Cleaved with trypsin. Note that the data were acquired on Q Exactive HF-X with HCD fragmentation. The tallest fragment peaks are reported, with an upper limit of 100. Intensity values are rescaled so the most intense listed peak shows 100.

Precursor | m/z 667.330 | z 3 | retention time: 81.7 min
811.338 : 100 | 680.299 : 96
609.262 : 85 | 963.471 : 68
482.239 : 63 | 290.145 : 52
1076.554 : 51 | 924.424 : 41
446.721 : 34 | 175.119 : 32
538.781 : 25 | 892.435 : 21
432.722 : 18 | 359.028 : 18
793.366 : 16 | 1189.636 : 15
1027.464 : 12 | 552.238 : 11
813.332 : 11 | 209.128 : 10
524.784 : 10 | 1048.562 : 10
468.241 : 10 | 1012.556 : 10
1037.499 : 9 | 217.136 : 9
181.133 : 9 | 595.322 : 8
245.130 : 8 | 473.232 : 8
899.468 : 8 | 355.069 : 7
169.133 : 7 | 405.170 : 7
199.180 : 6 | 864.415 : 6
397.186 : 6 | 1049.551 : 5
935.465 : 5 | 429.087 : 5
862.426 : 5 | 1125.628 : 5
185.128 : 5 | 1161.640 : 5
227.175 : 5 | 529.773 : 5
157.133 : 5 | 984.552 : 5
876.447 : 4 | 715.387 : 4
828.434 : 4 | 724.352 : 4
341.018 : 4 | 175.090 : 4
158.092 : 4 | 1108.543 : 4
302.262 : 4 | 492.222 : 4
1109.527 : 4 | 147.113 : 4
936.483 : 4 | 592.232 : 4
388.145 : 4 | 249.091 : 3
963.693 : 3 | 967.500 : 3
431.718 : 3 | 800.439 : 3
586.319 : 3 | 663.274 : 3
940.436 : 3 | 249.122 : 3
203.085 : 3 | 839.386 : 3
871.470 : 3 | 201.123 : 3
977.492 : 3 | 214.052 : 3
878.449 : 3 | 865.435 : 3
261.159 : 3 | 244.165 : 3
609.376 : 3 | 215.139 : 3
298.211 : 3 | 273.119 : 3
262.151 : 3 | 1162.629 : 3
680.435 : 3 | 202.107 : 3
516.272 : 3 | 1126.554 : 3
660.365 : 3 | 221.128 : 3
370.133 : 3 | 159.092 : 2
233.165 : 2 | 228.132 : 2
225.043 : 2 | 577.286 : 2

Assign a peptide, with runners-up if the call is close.
TM[Oxidation]SRPFGVALLMAGFDDR [99%]

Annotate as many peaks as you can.
157.133 is AL-CO internal, 158.092 is y1-NH3+, 175.090 is MA-CO internal, 175.119 is y1+, 185.128 is AL internal, 199.180 is LL-CO internal, 203.085 is MA internal, 227.175 is LL internal, 228.132 is GVA internal, 245.130 is PF internal, 249.091 is b2+, 273.119 is y2-NH3+, 290.145 is y2+, 298.211 is ALL internal, 388.145 is y3-NH3+, 397.186 is b7++, 405.170 is y3+, 446.721 is b8++, 473.232 is b9-H2O++, 482.239 is b9++, 492.222 is b4+, 529.773 is b10-H2O++, 538.781 is b10++, 552.238 is y4+, 586.319 is b11-H2O++, 592.232 is y5-NH3+, 595.322 is b11++, 609.262 is y5+, 663.274 is y6-NH3+, 680.299 is y6+, 793.366 is b7+, 811.338 is y7+, 828.434 is b8-CH4SO+, 876.447 is y16++, 892.435 is b8+, 899.468 is b9-CH4SO+, 924.424 is y8+, 963.471 is b9+, 1012.556 is b10-CH4SO+, 1037.499 is y9+, 1048.562 is a10+, 1076.554 is b10+, 1108.543 is y10+, 1161.640 is a11+, 1189.636 is b11+

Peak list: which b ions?
b2, b4, b7, b8, b9, b10 and b11.